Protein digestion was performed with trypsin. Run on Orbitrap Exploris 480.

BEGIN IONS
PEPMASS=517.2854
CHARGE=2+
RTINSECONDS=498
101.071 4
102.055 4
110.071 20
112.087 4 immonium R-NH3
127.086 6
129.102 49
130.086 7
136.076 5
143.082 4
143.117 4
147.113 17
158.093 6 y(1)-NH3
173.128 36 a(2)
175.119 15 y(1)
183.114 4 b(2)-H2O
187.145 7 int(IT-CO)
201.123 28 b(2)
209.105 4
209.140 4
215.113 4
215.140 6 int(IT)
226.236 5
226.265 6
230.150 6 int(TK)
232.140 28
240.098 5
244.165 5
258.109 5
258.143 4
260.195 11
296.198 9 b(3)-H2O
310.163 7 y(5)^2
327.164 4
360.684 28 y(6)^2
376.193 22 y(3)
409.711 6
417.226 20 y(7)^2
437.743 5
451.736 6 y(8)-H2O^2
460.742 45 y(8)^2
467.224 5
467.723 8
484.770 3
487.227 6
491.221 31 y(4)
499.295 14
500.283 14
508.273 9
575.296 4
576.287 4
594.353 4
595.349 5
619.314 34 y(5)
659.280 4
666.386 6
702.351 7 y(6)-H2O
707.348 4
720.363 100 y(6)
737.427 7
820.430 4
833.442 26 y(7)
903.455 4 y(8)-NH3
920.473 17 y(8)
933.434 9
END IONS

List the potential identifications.
LSITKDNSR
ID confidence: 0.99

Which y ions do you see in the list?
y1, y3, y4, y5, y6, y7 and y8.